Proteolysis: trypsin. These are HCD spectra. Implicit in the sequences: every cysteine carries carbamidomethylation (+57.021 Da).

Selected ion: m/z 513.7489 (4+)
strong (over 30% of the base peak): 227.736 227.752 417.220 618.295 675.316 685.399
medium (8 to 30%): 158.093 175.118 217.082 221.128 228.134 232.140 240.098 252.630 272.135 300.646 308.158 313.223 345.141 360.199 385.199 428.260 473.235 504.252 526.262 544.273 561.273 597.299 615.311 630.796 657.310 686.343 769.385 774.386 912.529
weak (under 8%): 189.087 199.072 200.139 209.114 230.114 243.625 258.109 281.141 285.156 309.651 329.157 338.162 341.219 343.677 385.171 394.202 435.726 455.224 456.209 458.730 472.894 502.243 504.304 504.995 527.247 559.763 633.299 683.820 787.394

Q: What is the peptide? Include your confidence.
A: QTTAAAAATFSEQVGGGSGGAGR
Probability correct: 0.99

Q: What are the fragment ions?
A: 158.093 y1-NH3 | 175.118 y1 | 189.087 int SE-CO | 199.072 int SE-H2O | 200.139 int QV-CO | 209.114 y5^2 | 217.082 int SE | 228.134 int QV | 230.114 b2 | 232.140 y2 | 240.098 int EQ-H2O | 243.625 y6-H2O^2 | 252.630 y6^2 | 258.109 int EQ | 272.135 y7-H2O^2 | 281.141 y7^2 | 285.156 int QVG | 300.646 y8-H2O^2 | 309.651 y8^2 | 329.157 y9-H2O^2 | 338.162 y9^2 | 345.141 int SEQ | 360.199 y4 | 385.171 b4-NH3 | 417.220 y5 | 455.224 b5-H2O | 456.209 b5-NH3 | 473.235 b5 | 504.252 y6 | 526.262 b6-H2O | 527.247 b6-NH3 | 544.273 b6 | 559.763 y13^2 | 561.273 y7 | 597.299 b7-H2O | 615.311 b7 | 618.295 y8 | 633.299 y14^2 | 657.310 y9-H2O | 675.316 y9 | 683.820 y15^2 | 686.343 b8 | 769.385 b9-H2O | 774.386 y10 | 787.394 b9

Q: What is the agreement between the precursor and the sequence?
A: The calculated value is m/z 513.7490, and the resulting error is -0.2 ppm.